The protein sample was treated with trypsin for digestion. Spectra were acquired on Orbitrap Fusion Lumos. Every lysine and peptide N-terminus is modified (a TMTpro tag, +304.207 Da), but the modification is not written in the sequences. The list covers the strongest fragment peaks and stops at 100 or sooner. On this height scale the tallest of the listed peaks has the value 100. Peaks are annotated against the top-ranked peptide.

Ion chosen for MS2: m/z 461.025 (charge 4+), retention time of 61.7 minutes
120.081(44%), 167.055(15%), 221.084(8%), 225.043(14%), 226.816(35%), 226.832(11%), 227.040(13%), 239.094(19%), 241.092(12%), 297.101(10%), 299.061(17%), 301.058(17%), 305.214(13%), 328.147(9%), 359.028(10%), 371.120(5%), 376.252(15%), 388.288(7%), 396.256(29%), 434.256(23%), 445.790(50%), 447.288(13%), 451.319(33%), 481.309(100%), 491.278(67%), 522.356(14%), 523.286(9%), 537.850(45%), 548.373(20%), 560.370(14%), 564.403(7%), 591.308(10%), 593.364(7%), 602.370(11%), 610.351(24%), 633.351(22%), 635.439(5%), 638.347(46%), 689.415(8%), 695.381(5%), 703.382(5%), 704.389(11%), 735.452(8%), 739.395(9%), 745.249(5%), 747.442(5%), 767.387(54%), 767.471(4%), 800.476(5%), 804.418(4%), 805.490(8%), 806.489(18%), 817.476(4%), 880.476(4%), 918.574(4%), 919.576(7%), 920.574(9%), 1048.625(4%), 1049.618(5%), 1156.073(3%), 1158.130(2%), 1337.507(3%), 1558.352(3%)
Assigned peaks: 451.319: y_1; 548.373: y_2; 396.256: y_4^2; 445.790: y_5^2; 481.309: y_6^2; 537.850: y_7^2; 602.370: y_8^2; 434.256: b_1; 491.278: b_2; 638.347: b_3; 767.387: b_4; 880.476: b_5; 593.364: y_8-H2O^2; 610.351: a_3; 739.395: a_4; 120.081: imm(F); 305.214: tag ion
Candidate: EGFELAVSRPK (prob. 0.99)
Modified residues: only the fixed ones; Matched intensity: 57%; Order not shown by the fragments: S8-R9